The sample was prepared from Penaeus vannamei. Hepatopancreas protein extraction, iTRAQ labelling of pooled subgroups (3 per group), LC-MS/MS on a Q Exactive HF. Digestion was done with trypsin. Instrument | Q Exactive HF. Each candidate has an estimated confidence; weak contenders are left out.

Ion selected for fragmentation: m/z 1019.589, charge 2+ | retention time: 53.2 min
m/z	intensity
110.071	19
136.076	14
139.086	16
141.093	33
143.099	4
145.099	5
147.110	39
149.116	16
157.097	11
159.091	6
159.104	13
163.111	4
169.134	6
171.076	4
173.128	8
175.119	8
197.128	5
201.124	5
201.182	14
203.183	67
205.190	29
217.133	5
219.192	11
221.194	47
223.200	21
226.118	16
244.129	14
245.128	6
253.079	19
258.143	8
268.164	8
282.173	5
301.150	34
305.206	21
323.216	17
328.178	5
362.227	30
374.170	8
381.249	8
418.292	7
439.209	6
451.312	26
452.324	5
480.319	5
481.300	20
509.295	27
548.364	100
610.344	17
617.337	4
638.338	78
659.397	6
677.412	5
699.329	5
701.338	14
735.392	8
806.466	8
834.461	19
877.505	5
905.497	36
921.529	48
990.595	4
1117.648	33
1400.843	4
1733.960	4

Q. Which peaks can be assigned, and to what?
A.
| m/z | ion |
|---|---|
| 548.364 | y2 |
| 638.338 | b3 |
| 921.529 | y5 |
| 905.497 | b6 |
| 1117.648 | b8 |
| 362.227 | b1 |
| 509.295 | b2 |
| 451.312 | y1 |
| 481.300 | a2 |
| 834.461 | b5 |
| 610.344 | a3 |
| 735.392 | b4 |
| 806.466 | y4-H2O |
| 374.170 | FEP internal |
| 268.164 | PVA internal |
| 381.249 | PVAL internal |
| 659.397 | y3-H2O |
| 677.412 | y3 |
| 877.505 | a6 |
| 1400.843 | y10 |

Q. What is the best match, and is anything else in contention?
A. (itraq8)-GFEPVALVPFEPK(itraq8) 0.99

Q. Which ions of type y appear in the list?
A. y1, y2, y3, y5 and y10.

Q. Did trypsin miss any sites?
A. It has none.

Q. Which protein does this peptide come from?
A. Xaa-Pro aminopeptidase 2 (C7M84_012074, A0A423UA16), residues 479 to 491.

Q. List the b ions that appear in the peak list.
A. b1, b2, b3, b4, b5, b6 and b8.